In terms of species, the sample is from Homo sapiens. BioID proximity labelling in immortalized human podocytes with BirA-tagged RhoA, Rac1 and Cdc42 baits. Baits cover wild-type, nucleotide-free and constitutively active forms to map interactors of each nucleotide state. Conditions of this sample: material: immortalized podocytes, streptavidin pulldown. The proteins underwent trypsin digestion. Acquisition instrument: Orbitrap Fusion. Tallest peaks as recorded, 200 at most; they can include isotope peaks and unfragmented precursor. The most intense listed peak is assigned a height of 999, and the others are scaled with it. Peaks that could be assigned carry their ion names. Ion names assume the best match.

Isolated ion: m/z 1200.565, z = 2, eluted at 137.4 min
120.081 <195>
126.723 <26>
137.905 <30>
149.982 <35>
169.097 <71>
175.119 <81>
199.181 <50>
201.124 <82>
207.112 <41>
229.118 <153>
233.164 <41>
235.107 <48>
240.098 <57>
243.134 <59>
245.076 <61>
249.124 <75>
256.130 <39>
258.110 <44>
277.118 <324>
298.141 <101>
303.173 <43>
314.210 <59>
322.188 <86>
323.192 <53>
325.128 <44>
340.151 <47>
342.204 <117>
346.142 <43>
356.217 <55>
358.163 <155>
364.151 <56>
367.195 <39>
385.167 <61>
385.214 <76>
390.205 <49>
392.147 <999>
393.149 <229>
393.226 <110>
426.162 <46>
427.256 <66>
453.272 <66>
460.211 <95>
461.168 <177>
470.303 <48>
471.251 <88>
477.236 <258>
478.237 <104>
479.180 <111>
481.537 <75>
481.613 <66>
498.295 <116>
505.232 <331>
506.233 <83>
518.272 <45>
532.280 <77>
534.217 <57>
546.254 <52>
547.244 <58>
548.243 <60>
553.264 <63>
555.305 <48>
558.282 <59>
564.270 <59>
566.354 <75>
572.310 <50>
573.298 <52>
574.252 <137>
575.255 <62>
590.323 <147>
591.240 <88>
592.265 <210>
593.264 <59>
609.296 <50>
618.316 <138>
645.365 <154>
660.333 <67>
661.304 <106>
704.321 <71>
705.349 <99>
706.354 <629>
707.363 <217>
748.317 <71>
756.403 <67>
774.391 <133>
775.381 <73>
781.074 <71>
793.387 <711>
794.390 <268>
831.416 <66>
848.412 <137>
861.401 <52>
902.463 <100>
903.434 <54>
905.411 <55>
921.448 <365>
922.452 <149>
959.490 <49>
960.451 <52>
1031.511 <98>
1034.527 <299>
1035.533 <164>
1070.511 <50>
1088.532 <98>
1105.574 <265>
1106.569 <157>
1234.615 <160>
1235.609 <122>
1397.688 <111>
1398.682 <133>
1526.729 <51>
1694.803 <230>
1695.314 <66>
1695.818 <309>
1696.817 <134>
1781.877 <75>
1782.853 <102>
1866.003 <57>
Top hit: no peptide assigned